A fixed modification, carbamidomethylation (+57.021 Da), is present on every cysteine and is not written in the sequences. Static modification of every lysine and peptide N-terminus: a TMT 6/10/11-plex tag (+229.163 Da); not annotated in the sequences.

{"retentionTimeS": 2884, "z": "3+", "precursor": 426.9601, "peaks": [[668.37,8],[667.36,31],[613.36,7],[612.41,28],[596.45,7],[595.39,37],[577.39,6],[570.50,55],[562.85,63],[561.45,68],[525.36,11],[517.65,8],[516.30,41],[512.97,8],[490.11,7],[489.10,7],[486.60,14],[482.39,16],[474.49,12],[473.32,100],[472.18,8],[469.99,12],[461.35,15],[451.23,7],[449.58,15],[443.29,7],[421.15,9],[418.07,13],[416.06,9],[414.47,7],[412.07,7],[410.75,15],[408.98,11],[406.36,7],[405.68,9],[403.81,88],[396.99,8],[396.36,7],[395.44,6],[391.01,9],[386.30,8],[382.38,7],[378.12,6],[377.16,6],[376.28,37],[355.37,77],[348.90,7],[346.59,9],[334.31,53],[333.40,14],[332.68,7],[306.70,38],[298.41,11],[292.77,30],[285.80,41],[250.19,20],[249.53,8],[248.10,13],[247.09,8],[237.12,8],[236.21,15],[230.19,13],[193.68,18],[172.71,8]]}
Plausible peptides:
* LRPLPPK | moderate
* LRLPPPK | very weak
Precursor neutral mass: 1277.858 Da
Peak annotations, taking the likeliest candidate: 250.19 b2^2, 285.80 y3^2, 355.37 b4^2, 376.28 y1, 377.16 y1 isotope, 391.01 y5^2, 403.81 b5^2, 421.15 p-18^3, 473.32 y2, 474.49 y2 isotope, 482.39 b2-17, 570.50 y3

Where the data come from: The origin of the sample is Homo sapiens. Sample details: material: bronchoalveolar lavage fluid supernatant; mixed groups: active TB pretreatment and end of treatment in one TMT set; extract: albumin and IgG depleted, C18 StageTip fractionated peptides; fraction: fraction 8. Enzyme: trypsin. Instrument used: Orbitrap Fusion Lumos. Fragmentation used: CID. Fragment tolerance: 0.5 m/z.